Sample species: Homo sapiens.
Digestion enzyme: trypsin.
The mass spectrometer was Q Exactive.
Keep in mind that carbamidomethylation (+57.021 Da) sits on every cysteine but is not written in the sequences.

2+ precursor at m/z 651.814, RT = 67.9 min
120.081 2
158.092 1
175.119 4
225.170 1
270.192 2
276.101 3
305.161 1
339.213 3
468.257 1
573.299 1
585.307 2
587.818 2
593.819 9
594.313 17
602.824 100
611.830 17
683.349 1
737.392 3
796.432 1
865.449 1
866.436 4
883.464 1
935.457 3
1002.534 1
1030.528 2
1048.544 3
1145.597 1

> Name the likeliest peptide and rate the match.
- RLS[Phospho]ESQLSFR - 99%

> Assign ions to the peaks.
175.119  y1 +R
737.392  y6
866.436  y7 +E
270.192  b2 +RL
158.092  y1-NH3
305.161  y2-NH3
935.457  y8-H3PO4
1048.544  y9-H3PO4
339.213  b3-H3PO4
468.257  b4-H3PO4
683.349  b6-H3PO4
796.432  b7-H3PO4
883.464  b8-H3PO4
1030.528  b9-H3PO4
602.824  parent-H3PO4^2
120.081  F immonium

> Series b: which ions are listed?
b2.

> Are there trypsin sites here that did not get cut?
1 left uncut: after R1.

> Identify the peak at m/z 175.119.
m/z 175.119 is identified as y1, representing the last residue (R), charge 1+.